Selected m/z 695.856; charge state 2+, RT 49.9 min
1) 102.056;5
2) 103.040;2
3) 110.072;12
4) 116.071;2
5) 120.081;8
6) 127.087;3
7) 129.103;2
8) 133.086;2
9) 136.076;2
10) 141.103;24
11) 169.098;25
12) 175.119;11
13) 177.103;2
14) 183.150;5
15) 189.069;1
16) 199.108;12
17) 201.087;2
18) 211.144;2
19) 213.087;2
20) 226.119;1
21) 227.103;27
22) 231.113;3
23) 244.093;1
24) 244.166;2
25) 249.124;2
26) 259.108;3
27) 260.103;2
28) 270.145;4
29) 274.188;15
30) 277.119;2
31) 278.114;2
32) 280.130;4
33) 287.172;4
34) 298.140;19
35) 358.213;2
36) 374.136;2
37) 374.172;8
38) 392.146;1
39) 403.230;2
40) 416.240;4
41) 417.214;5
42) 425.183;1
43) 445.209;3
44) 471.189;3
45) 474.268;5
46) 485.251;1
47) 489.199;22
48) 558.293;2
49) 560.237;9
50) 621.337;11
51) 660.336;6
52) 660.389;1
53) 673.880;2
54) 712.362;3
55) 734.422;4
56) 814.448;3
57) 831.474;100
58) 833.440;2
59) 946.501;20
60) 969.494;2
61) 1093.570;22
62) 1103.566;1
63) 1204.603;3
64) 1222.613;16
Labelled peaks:
y1: 175.119
y2: 274.188
y3: 403.230
y4: 474.268
y5: 621.337
y6: 734.422
y7: 831.474
y7^2+: 416.240
y8: 946.501
y9: 1093.570
y10: 1222.613
y11^2+: 660.336
b2: 169.098
b3: 298.140
b4: 445.209
b5: 560.237
y7-NH3: 814.448
y10-H2O: 1204.603
b3-H2O: 280.130
a2: 141.103
a3: 270.145
a4: 417.214
PI-CO internal: 183.150
PE-CO internal: 199.108
AE internal: 201.087
PI internal: 211.144
DP internal: 213.087
PE internal: 227.103
EF-CO internal: 249.124
EF-H2O internal: 259.108
EF internal: 277.119
PIF internal: 358.213
EFD-H2O internal: 374.136
PEF internal: 374.172
EFD internal: 392.146
PEFD internal: 489.199
PIFAE internal: 558.293
imm. E: 102.056
imm. F: 120.081
Matches: {"APEFDPIFAEVR": "99%"}
Modifications: none | Molecular formula: C65H95N15O19 | Share of listed intensity explained: 88% | Bond coverage: 11 of 11 | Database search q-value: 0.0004 | Protein match: Soluble hydrogenase, small subunit (NITINOP_2642, A0A0S4KWQ8) | Taxon: Candidatus Nitrospira | Precursor neutral mass: 1389.697 Da

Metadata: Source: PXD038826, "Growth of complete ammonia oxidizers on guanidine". The sample was sourced from Candidatus Nitrospira inopinata. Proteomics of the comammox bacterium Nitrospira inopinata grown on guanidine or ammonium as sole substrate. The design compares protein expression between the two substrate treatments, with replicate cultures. Digest: trypsin. The instrument was Q Exactive HF, and the fragmentation method was HCD.